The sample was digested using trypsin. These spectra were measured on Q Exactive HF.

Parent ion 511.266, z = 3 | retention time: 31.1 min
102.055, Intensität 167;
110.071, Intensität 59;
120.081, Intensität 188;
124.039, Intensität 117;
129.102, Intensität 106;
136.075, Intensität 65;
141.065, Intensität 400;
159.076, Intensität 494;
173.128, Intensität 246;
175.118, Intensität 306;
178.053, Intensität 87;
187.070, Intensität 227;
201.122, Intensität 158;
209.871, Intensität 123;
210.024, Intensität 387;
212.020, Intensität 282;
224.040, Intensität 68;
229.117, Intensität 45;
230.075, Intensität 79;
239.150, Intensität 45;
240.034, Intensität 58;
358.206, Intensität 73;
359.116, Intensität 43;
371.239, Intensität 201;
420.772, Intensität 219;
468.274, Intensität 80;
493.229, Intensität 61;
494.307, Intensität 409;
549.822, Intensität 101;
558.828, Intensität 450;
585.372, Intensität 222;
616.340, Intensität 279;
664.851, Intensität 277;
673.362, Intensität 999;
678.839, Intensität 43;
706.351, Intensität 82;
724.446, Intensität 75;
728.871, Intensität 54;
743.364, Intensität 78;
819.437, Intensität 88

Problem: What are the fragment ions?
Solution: y1 +R (175.118); y5 (585.372); y6(2+) +R (371.239); y7(2+) +V (420.772); y8(2+) +F (494.307); y9(2+) +E (558.828); y10(2+) +D (616.340); y11(2+) +N (673.362); b2 +GE (187.070); y6-NH3 (724.446); y9-H2O(2+) (549.822); y11-NH3(2+) (664.851); y12-H2O(2+) (728.871); a2 (159.076); int. TV-CO (173.128); int. TV (201.122); int. ND (230.075); int. END (359.116); immonium E (102.055); immonium F (120.081)

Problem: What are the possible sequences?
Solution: GENDEFVRPTVIR, 99%

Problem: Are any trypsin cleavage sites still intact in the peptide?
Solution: None present.

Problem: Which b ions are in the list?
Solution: b2.

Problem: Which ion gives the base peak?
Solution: Ion y11(2+) is the peak at m/z 673.362: the last 11 residues (NDEFVRPTVIR), charge 2+.

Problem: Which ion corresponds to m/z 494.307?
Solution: The peak at m/z 494.307 is the ion y8(2+), which here means the last 8 residues (FVRPTVIR), charge 2+.